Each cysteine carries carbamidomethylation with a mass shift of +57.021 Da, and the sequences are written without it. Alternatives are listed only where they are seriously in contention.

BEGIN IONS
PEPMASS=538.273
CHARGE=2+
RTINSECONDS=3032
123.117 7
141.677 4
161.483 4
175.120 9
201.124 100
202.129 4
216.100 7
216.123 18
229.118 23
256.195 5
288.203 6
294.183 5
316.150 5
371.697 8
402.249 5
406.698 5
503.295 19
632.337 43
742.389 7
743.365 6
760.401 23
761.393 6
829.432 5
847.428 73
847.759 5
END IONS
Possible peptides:
* DLSQETNLR [firm]
PTMs: none | Chemical formula: C43H74N14O18 | Matched intensity: 84% | Source protein: Lamin-2 (A0A125S9M5) | Location: 228-236 | Taxon: Hypsibius exemplaris | Residues whose order the peaks leave open: D1-L2
Assigned peaks: y1 at 175.12 | a2 at 201.12 | a2 M+1 at 202.13 | internal SQ at 216.10 | b2 at 229.12 | y2 at 288.20 | b3 at 316.15 | y6-H2O++ at 371.70 | y3 at 402.25 | y4 at 503.30 | y5 at 632.34 | y6-H2O at 742.39 | y6-NH3 at 743.37 | y6 at 760.40 | y7 at 847.43

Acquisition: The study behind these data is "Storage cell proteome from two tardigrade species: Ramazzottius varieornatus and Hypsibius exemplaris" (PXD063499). The study's record names Ramazzottius varieornatus and Hypsibius exemplaris. Sample conditions: material: storage cells; treatment: starved 48 h. The protein sample was treated with trypsin for digestion. Note that the data were acquired on Orbitrap Exploris 480 with HCD fragmentation.